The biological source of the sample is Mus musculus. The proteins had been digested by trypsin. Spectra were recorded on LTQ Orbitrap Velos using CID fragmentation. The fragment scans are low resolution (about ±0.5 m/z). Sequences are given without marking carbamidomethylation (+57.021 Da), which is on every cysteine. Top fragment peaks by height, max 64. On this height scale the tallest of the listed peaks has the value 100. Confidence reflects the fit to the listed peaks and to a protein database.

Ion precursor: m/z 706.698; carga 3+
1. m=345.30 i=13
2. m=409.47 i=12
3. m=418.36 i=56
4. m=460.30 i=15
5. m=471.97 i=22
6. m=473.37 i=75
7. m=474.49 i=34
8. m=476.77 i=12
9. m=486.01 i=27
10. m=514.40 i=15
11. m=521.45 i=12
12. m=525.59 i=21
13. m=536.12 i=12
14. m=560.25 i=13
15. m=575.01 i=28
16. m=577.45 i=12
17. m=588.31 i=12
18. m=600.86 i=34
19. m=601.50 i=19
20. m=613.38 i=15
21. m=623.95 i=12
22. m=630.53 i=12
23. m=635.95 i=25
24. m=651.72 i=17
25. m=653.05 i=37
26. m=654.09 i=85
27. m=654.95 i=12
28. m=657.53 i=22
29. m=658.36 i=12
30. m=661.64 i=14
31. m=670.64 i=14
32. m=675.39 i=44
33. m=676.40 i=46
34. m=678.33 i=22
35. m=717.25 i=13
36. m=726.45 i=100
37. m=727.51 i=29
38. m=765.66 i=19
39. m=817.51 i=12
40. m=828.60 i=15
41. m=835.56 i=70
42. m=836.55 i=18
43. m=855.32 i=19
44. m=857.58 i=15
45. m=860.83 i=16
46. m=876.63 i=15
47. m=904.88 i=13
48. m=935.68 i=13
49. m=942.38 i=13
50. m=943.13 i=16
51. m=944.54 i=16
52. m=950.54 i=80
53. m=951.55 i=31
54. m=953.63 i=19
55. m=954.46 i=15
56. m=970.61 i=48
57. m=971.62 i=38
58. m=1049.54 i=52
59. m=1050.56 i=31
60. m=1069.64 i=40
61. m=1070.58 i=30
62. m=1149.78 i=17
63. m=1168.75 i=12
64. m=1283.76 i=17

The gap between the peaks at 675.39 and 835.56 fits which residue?
The difference is 160.17, which corresponds to cysteine (C) with carbamidomethylation, residue mass 160.03.

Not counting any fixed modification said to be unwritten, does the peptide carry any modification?
No reportable modification.

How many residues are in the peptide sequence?
18 residues in total.

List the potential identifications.
IVQRNDPFVVDCSDKLGR [almost certain, 99%]

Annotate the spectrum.
345.30 y3, 473.37 y4, 588.31 y5, 675.39 y6, 835.56 y7, 418.36 y7++, 950.54 y8, 1049.54 y9, 525.59 y9++, 575.01 y10++, 726.45 b6, 970.61 b8, 486.01 b8++, 1069.64 b9, 1168.75 b10, 1283.76 b11, 953.63 y16++ or b8-NH3, 727.51 b6 iso1, 836.55 y7 iso1, 951.55 y8 iso1, 971.62 b8 iso1, 1050.56 y9 iso1, 1070.58 b9 iso1

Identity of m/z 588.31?
Assignment for m/z 588.31: y5, i.e. the last 5 residues (DKLGR), charge 1+.